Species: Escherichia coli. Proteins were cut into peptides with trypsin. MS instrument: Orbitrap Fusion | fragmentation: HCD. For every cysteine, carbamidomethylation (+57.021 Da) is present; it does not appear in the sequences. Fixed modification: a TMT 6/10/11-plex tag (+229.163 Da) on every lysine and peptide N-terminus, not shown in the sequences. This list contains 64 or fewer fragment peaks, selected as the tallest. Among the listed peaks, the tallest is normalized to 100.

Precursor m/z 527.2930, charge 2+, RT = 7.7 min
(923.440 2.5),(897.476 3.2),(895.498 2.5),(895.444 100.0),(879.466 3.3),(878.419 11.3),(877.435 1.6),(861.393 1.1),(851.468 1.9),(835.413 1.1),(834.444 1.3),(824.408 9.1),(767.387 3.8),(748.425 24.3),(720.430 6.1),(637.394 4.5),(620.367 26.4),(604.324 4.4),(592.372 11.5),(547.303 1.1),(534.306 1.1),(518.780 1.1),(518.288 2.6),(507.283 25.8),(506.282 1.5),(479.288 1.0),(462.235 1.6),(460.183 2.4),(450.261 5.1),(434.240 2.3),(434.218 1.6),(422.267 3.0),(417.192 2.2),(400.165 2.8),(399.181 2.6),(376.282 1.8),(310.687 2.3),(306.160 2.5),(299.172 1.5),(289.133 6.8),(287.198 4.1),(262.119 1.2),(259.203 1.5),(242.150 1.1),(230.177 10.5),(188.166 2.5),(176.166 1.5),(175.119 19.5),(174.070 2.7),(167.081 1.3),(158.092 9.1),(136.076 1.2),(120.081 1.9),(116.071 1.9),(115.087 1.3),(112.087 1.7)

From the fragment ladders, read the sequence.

The precursor at m/z 527.2930, charge 2+, has a neutral mass of 1052.571 Da.

y ions in order from the C-terminus, measured from water plus a proton (19.018):
y1 175.119: +156.101 = R
y2 306.160: +131.041 = M
y3 434.218: +128.058 = Q
y4 547.303: +113.085 = L/I
y5 604.324: +57.021 = G
y6 767.387: +163.063 = Y
End of the y ladder to MH+: 286.19 = G with the terminal +229.16

b series from the N-terminal end, starting value H+ (1.007):
b? 620.367: +619.360 = an unresolved gap
b? 748.425: +128.058 = Q
b? 879.466: +131.041 = M
From: last b ion; to: whole peptide (MH+ - H2O); difference: 156.10 = R

Match = GYGLQMR, mass (calc.) = 1052.564 Da. The steps do not tell L from I, so the letters chosen there are not shown by the ladders.

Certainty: near certain
Explained peaks: 112.09 immonium R-NH3, 136.08 immonium Y, 158.09 y1-NH3, 175.12 y1, 242.15 LQ internal, 289.13 y2-NH3, 299.17 GLQ internal, 306.16 y2, 417.19 y3-NH3, 434.22 y3, 462.24 YGLQ internal, 518.29 precursor-H2O++, 518.78 precursor-NH3++, 547.30 y4, 604.32 y5, 620.37 b4, 748.43 b5, 767.39 y6, 851.47 a6, 879.47 b6